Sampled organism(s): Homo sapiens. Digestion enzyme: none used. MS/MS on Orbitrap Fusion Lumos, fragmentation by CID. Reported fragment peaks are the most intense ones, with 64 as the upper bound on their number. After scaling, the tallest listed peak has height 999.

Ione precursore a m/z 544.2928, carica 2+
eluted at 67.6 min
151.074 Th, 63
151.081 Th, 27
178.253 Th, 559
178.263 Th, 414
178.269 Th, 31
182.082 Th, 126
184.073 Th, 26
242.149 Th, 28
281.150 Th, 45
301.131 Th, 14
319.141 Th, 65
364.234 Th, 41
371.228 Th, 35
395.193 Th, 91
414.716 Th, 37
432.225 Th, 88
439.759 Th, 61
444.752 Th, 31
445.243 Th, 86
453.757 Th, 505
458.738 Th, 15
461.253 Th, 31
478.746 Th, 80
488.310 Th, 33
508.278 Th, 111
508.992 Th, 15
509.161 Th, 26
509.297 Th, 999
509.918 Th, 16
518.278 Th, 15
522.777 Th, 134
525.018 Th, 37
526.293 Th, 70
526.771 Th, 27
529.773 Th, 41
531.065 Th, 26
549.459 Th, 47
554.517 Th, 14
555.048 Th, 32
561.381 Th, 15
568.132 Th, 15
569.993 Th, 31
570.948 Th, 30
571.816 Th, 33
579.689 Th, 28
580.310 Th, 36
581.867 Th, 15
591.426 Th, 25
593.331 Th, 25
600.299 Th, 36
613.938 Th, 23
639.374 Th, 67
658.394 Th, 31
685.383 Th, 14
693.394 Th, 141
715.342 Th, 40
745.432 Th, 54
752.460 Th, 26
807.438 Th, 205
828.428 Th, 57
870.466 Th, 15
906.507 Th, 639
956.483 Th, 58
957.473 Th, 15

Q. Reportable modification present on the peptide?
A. No, none to report.

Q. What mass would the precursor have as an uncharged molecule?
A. 1086.571 Da, calculated as (m/z − 1.00728) × 2.

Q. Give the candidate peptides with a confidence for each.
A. DHLTLLNVY
Match confidence: 98%
Next best: none

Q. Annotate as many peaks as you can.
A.
  182.082 y1
  281.150 y2
  395.193 y3
  508.278 y4
  580.310 b5
  693.394 b6
  807.438 b7
  906.507 b8
  453.757 b8++
  444.752 b8-H2O++
  445.243 b8-NH3++

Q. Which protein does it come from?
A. ATP-dependent RNA helicase DHX15 (DHX15, O43143), residues 623 to 631.

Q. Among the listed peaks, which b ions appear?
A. b5, b6, b7 and b8.